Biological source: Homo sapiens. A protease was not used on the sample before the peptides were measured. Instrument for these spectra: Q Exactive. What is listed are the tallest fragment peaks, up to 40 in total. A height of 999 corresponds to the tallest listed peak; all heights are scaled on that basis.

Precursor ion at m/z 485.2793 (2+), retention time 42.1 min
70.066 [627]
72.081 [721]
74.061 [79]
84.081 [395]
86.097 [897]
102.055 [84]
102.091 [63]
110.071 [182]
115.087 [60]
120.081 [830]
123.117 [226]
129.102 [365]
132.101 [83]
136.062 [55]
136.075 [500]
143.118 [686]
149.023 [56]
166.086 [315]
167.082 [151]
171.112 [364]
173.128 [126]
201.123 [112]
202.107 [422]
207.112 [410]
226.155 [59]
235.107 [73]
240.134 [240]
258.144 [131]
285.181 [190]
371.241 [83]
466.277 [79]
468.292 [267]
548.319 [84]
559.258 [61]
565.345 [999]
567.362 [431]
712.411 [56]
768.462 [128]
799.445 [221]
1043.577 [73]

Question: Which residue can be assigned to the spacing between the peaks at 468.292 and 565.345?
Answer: The residue mass of proline (P) is 97.053, which matches the gap of 97.053.

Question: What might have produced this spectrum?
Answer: AVSFPPPRV, confident

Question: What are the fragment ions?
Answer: y5 565.345; F immonium 120.081; V immonium 72.081; a2 143.118; P immonium 70.066; internal SF-CO 207.112; b2 171.112; y4 468.292; b3-H2O 240.134; y7 799.445; b3 258.144; y5-NH3 548.319; y3 371.241; internal SF 235.107; y6 712.411

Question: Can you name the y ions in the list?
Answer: y3, y4, y5, y6 and y7.

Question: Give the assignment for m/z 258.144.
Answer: It is b3 at m/z 258.144: the first 3 residues (AVS), charge 1+.

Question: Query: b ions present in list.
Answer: b2 and b3.